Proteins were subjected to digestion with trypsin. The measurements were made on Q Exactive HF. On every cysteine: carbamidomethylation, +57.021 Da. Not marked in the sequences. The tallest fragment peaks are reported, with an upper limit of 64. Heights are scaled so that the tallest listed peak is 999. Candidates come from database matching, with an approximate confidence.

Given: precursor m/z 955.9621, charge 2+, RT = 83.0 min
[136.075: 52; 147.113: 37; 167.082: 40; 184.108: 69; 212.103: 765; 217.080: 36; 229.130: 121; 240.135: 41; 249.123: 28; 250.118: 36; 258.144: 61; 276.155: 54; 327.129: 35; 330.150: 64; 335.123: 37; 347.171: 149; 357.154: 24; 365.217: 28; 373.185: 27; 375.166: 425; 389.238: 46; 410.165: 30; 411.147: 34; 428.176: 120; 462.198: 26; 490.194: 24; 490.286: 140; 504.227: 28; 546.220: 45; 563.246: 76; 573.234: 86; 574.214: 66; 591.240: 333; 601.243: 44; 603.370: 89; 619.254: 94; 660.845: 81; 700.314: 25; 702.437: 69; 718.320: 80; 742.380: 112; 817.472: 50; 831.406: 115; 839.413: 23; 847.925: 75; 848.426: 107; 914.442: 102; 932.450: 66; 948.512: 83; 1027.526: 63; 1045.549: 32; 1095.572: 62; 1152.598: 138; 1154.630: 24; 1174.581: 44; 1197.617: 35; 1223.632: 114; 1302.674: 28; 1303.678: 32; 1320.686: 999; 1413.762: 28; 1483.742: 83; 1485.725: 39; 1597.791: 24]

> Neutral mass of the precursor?
1909.910 Da = 2 × (m/z − 1.00728).

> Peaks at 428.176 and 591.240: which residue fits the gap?
A difference of 163.064 is observed; it matches tyrosine (Y), residue mass 163.063.

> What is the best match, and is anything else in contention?
TDPNYPAGFMDVITIEK (confidence 99%)

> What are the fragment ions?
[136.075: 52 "immonium Y"; 147.113: 37 "y1"; 167.082: 40 "?"; 184.108: 69 "internal-PN-CO"; 212.103: 765 "internal-PN"; 217.080: 36 "b2"; 229.130: 121 "?"; 240.135: 41 "?"; 249.123: 28 "?"; 250.118: 36 "?"; 258.144: 61 "y2-H2O"; 276.155: 54 "y2"; 327.129: 35 "internal-DPN"; 330.150: 64 "?"; 335.123: 37 "?"; 347.171: 149 "?"; 357.154: 24 "?"; 365.217: 28 "?"; 373.185: 27 "internal-PAGF"; 375.166: 425 "internal-PNY"; 389.238: 46 "y3"; 410.165: 30 "b4-H2O"; 411.147: 34 "b4-NH3"; 428.176: 120 "b4"; 462.198: 26 "?"; 490.194: 24 "internal-DPNY"; 490.286: 140 "y4"; 504.227: 28 "internal-PAGFM"; 546.220: 45 "?"; 563.246: 76 "a5"; 573.234: 86 "b5-H2O"; 574.214: 66 "b5-NH3"; 591.240: 333 "b5"; 601.243: 44 "?"; 603.370: 89 "y5"; 619.254: 94 "internal-PAGFMD"; 660.845: 81 "y12++"; 700.314: 25 "?"; 702.437: 69 "y6"; 718.320: 80 "?"; 742.380: 112 "y13++"; 817.472: 50 "y7"; 831.406: 115 "?"; 839.413: 23 "y15-NH3++"; 847.925: 75 "y15++"; 848.426: 107 "y15++ iso1"; 914.442: 102 "?"; 932.450: 66 "?"; 948.512: 83 "y8"; 1027.526: 63 "?"; 1045.549: 32 "?"; 1095.572: 62 "y9"; 1152.598: 138 "y10"; 1154.630: 24 "?"; 1174.581: 44 "?"; 1197.617: 35 "?"; 1223.632: 114 "y11"; 1302.674: 28 "y12-H2O"; 1303.678: 32 "y12-H2O iso1"; 1320.686: 999 "y12"; 1413.762: 28 "?"; 1483.742: 83 "y13"; 1485.725: 39 "?"; 1597.791: 24 "y14"]

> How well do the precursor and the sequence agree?
The calculated m/z is 955.9639, so the error is -1.8 ppm.

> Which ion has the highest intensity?
That's y12 at m/z 1320.686, in other words the last 12 residues (PAGFMDVITIEK), charge 1+.